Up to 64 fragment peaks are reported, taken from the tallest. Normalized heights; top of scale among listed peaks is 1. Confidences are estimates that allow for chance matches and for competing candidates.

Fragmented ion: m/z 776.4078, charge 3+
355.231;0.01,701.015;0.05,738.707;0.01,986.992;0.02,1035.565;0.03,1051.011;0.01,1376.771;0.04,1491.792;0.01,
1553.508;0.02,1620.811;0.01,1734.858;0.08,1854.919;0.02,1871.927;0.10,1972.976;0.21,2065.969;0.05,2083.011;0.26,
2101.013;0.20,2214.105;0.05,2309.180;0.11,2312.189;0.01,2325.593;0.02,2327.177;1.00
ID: LIQTHNEDVLEYKRRNGLE (0.99)
Modifications: none
Chemical formula: C100H163N31O33
Cleavages seen: 9 of 18
Protein: NADH dehydrogenase [ubiquinone] 1 subunit C1, mitochondrial (Ndufc1, Q9CQY9)
Stretches of unproven order: V9-E11, Y12-E19
Peaks accounted for:
355.231;0.01 (b3),701.015;0.05 (y17^3),738.707;0.01 (y18^3),986.992;0.02 (y16^2),1035.565;0.03 (y8),1051.011;0.01 (y17^2),1376.771;0.04 (y11),1491.792;0.01 (y12),
1553.508;0.02 (none),1620.811;0.01 (y13),1734.858;0.08 (y14),1854.919;0.02 (y15-NH3),1871.927;0.10 (y15),1972.976;0.21 (y16),2065.969;0.05 (none),2083.011;0.26 (y17-H2O),
2101.013;0.20 (y17),2214.105;0.05 (y18),2309.180;0.11 (none),2312.189;0.01 (none),2325.593;0.02 (none),2327.177;1.00 (none)

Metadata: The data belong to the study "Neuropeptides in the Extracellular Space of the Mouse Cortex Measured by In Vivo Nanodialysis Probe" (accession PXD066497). The sample comes from Mus musculus. Neuropeptides in the extracellular space of mouse primary somatosensory cortex were sampled in vivo with a membrane-free silicon nanodialysis probe and analysed by LC-MS (DDA-PASEF discovery, PRM-PASEF targeted). Somatosensory cortex tissue extracts were analysed by DDA to build a spectral library and to compare peptides with local mRNA expression. The samples were not digested with a protease. Instrument used: timsTOF Pro.